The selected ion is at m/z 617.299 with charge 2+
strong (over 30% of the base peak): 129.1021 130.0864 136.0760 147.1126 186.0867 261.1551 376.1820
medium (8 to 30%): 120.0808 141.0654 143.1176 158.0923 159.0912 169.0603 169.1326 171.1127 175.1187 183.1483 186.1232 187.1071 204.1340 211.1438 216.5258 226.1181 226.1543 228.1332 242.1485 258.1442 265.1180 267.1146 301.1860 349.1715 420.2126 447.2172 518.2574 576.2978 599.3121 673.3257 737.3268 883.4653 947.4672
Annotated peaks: 147.11: y1 | 737.33: y5 | 947.47: y7 | 186.09: b2 | 129.10: y1-H2O | 130.09: y1-NH3 | 258.14: y2-H2O | 673.33: y5-CH4SO | 883.47: y7-CH4SO | 169.06: b2-NH3 | 158.09: a2 | 159.09: immonium W
Plausible peptides: {"ANTPLWM[+15.9949]QEK": 0.90}
Formula: C54H84N14O17S
Calculated monoisotopic mass: 1232.5860 Da
Matched intensity: 40%
Cleavages seen: 4 of 9
From protein: Phenylalanine--tRNA ligase beta subunit (pheT, B4ETL1)
Protein positions: 228-237
Protein's organism: Proteus mirabilis

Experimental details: Species in the dataset: Candida albicans and Proteus mirabilis HI4320. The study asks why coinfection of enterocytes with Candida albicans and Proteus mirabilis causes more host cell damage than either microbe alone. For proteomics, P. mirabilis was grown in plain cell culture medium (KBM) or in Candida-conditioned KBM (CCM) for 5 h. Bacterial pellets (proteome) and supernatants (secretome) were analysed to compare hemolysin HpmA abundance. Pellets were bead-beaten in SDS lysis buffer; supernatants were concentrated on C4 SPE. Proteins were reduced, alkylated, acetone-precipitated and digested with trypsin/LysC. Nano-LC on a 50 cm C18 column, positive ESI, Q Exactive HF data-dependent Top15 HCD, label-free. Enzyme used for proteolysis: trypsin. Which instrument? Q Exactive HF.